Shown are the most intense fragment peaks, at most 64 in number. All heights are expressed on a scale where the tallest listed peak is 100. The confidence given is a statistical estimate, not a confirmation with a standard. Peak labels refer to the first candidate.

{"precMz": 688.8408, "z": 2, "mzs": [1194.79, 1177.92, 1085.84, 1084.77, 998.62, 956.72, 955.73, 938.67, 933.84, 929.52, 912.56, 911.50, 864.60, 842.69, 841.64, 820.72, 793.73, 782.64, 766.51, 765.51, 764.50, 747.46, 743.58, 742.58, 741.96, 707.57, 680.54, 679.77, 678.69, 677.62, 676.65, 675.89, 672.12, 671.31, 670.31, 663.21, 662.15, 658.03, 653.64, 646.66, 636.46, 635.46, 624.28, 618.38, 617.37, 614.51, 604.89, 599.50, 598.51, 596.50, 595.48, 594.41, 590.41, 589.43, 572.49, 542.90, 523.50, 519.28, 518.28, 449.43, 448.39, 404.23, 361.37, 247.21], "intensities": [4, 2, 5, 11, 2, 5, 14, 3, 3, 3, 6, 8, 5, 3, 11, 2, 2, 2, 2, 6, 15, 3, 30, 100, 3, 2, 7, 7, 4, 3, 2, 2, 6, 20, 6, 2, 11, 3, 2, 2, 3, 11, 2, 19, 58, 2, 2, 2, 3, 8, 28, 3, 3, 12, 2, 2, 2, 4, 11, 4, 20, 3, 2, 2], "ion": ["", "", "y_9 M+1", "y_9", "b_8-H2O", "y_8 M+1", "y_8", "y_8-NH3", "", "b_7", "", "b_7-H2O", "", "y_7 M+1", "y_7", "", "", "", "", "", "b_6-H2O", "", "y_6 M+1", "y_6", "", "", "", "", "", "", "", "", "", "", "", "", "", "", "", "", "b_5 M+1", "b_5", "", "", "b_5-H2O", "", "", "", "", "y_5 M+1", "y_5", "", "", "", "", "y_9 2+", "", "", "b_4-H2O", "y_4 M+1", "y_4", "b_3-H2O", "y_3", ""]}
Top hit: EYENVFFSTLK (99%)
Modifications: none
Monoisotopic mass: 1375.6660 Da
Error: +0.8 ppm
Share of listed intensity explained: 67%
Cleavages seen: 7 of 10
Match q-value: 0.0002
Observed mass: 1375.667 Da
Order not shown by the fragments: E1-Y2, T9-K11

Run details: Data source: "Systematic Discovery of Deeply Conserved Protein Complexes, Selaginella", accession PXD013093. The material is from Selaginella moellendorffii. Conditions of this sample: run type: fraction series; material: green tissue; extract: native protein extract, size exclusion chromatography; fraction: SEC fraction 05. The sample was digested using trypsin. Data acquired on Orbitrap Fusion Lumos. The fragment scans are low resolution (about ±0.5 m/z).